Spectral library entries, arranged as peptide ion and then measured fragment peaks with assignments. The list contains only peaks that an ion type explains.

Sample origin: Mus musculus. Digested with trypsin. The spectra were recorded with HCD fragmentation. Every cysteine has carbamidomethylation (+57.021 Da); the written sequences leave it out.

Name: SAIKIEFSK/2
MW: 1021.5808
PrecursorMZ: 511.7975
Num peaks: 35
101.1076 18 imm. K
102.0555 73 imm. E
120.0810 116 imm. F
129.1022 999 y1-H2O
130.0862 199 y1-NH3
131.0814 475 a2
147.1126 236 y1
159.0762 259 b2
215.1385 71 internal IE-CO
216.1337 88 y2-H2O
234.1445 251 y2
242.1858 129 internal IK
243.1335 116 internal IE
272.1601 59 b3
367.7077 52 y6-NH3^2+
371.2278 24 internal KIE
376.2198 121 y6^2+
381.2123 212 y3
390.2014 19 internal IEF
424.2507 17 y7-NH3^2+
432.7621 124 y7^2+
468.2807 42 y8^2+
468.7826 46 y8^2+ isotope
477.2327 14 internal IEFS
492.2439 60 y4-H2O
495.3289 41 b5-H2O
502.7896 20 precursor-H2O^2+
518.2965 68 internal KIEF
605.3301 84 y5-H2O
623.3390 474 y5
642.3826 75 b6
733.4227 47 y6-H2O
751.4335 542 y6
789.4484 21 b7
864.5184 161 y7
Probability: 99%

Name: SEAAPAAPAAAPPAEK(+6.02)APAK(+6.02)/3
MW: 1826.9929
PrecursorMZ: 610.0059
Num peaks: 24
135.1225 417 y1-H2O
153.1330 113 y1
189.0871 426 a2
217.0820 977 b2
240.1342 743 internal AAP
288.1190 999 b3
311.1713 495 internal AAPA
321.2227 151 y3
359.1559 115 b4
392.2597 71 y4
408.2234 109 internal PAAPA
412.2572 80 y8^2+
460.7839 323 y9^2+
479.2617 186 internal PAAPAA
529.3082 117 internal PPAEK(+6.02)
600.3453 112 internal PPAEK(+6.02)A
615.8665 242 y13^2+
651.3856 62 y14^2+
735.4299 132 y16^2+
823.5069 173 y8
920.5607 800 y9
991.5964 141 y10
1062.6360 69 y11
1230.7260 242 y13
Probability: 99%